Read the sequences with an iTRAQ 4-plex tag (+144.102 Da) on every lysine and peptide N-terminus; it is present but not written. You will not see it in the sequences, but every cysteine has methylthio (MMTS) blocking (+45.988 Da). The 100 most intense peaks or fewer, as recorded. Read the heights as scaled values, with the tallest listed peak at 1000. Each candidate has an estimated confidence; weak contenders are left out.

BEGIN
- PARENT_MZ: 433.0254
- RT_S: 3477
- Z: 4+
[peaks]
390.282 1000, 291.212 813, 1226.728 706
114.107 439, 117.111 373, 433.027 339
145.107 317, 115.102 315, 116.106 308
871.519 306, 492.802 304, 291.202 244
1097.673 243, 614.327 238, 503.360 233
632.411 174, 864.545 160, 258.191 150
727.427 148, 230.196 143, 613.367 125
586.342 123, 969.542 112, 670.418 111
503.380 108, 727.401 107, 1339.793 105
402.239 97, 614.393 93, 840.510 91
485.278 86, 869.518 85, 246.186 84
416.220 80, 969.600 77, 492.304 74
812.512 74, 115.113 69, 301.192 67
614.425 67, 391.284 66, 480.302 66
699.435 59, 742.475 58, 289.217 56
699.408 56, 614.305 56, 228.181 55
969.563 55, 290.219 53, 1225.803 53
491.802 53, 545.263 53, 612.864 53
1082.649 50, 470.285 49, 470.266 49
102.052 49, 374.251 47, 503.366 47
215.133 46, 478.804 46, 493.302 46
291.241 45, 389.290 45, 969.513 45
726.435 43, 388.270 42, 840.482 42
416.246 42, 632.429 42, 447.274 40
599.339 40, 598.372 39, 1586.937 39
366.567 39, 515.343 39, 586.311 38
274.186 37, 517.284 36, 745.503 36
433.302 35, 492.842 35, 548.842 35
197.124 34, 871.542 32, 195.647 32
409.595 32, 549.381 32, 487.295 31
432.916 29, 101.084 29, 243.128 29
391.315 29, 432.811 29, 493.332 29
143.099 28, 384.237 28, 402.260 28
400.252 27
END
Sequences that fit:
1. IPDKEILEIVK | near certain
PTMs: only the fixed ones | Chemical formula: C72[13C]9H141N16[15N]3O21 | Monoisotopic mass: 1728.0762 Da | Error: -2.2 ppm | Matched intensity: 59% | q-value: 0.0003 | Protein match: S-adenosylmethionine synthase 4 (METK4, Q9LUT2) | Organism: Arabidopsis thaliana | Observed mass: 1728.072 Da
Peak identities: reporter ion (114.107); reporter ion (115.102); reporter ion (115.113); reporter ion (116.106); reporter ion (117.111); y2(2+) (195.647); a1 (230.196); b1 (258.191); y1-NH3 (274.186); y1 (291.212); y2 (390.282); y2 13C (391.284); parent(4+) (433.027); b3 (470.266); b6(2+) (492.802); b6(2+) 13C (493.302); y3 (503.366); internal-PDKE (614.327); y4-H2O (614.393); y4 (632.411); b9(2+) (670.418); b4 (742.475); y5 (745.503); b5 (871.519); y7-H2O (969.600); b7 (1097.673); b8 (1226.728); b9 (1339.793)

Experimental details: Sample from Arabidopsis thaliana. Sample details: material: root; fraction: SCX fraction 48. Peptides were generated by digestion with trypsin. Instrument used: TripleTOF 5600.